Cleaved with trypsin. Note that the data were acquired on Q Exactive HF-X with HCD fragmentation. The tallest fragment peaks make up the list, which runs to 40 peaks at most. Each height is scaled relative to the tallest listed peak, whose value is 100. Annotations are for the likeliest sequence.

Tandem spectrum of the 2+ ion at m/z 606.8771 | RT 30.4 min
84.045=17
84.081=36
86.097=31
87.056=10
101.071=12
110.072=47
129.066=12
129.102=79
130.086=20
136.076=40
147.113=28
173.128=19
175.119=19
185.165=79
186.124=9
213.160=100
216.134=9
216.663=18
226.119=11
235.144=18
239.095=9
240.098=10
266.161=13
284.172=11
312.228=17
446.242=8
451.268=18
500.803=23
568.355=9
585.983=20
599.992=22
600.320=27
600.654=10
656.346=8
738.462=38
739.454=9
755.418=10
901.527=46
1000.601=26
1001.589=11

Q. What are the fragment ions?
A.
m/z 147.113: y1
m/z 568.355: y5
m/z 738.462: y7
m/z 901.527: y8
m/z 451.268: y8 2+
m/z 1000.601: y9
m/z 500.803: y9 2+
m/z 213.160: b2
m/z 312.228: b3
m/z 129.102: y1-H2O
m/z 130.086: y1-NH3
m/z 185.165: a2
m/z 266.161: int. HK
m/z 84.081: immonium K-NH3
m/z 86.097: immonium L/I
m/z 110.072: immonium H
m/z 136.076: immonium Y

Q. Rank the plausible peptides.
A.
* VLVYGLGHKVK, secure, 99%

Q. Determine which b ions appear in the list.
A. b2 and b3.

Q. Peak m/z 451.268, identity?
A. The signal at m/z 451.268 corresponds to y8 2+, namely the last 8 residues (YGLGHKVK), charge 2+.